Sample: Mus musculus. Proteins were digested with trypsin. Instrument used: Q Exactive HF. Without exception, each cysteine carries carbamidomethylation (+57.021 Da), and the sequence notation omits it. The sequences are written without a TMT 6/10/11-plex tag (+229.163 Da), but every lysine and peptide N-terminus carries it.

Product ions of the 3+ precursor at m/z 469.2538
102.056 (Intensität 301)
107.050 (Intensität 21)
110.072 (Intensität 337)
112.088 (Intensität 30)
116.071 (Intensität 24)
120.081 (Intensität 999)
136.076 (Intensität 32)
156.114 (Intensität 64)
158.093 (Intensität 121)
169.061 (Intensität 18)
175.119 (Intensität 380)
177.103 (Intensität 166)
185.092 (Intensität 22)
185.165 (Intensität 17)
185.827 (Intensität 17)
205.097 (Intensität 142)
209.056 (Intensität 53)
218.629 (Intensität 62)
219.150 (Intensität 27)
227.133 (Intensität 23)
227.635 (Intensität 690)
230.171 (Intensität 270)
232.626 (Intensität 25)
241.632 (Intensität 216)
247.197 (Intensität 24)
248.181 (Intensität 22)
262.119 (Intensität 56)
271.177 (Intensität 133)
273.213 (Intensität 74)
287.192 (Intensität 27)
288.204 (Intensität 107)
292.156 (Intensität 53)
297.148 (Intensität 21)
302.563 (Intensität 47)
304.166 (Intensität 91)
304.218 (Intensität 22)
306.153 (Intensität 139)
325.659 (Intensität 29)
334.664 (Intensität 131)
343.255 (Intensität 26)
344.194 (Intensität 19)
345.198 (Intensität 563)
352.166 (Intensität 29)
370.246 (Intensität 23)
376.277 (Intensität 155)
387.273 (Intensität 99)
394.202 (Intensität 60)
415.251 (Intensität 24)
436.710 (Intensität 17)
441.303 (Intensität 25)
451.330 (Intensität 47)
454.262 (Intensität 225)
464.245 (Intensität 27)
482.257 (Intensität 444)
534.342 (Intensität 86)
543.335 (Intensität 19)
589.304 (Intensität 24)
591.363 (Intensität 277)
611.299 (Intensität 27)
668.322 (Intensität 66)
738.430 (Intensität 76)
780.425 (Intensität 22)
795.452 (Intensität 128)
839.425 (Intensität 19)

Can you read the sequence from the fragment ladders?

The 3+ precursor ion, m/z 469.2538, has neutral mass 1404.740 Da.

Reading from the C-terminal end, the y series starts at water plus a proton (19.018):
y1 175.119: +156.101 = R
y2 288.204: +113.085 = L/I
y3 387.273: +99.069 = V
y4 534.342: +147.069 = F
y5 591.363: +57.021 = G
y6 738.430: +147.067 = F
y7 795.452: +57.022 = G
Remainder from the last y ion to MH+: 610.29 = unidentified residues

The b ladder begins at 1.007 (a proton) and is read from the N-terminus:
b1 345.198: +344.191 = D with the terminal +229.16
b2 482.257: +137.059 = H
b3 611.299: +129.042 = E
b4 668.322: +57.023 = G

Match = DHEGFGFVLR, mass (calc.) = 1404.735 Da. Note that the steps do not separate L from I.

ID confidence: secure, 99%
Fragment matches:
175.119  y1
288.204  y2
387.273  y3
534.342  y4
591.363  y5
738.430  y6
795.452  y7
345.198  b1
482.257  b2
241.632  b2²⁺
611.299  b3
306.153  b3²⁺
668.322  b4
334.664  b4²⁺
436.710  b6²⁺
158.093  y1-NH3
271.177  y2-NH3
370.246  y3-NH3
464.245  b2-H2O
232.626  b2-H2O²⁺
297.148  b3-H2O²⁺
325.659  b4-H2O²⁺
454.262  a2
177.103  int(GF-CO)
205.097  int(GF)
262.119  int(GFG)
304.166  int(GFV)
352.166  int(FGF)
102.056  immonium E
110.072  immonium H
112.088  immonium R-NH3
120.081  immonium F
230.171  cleaved tag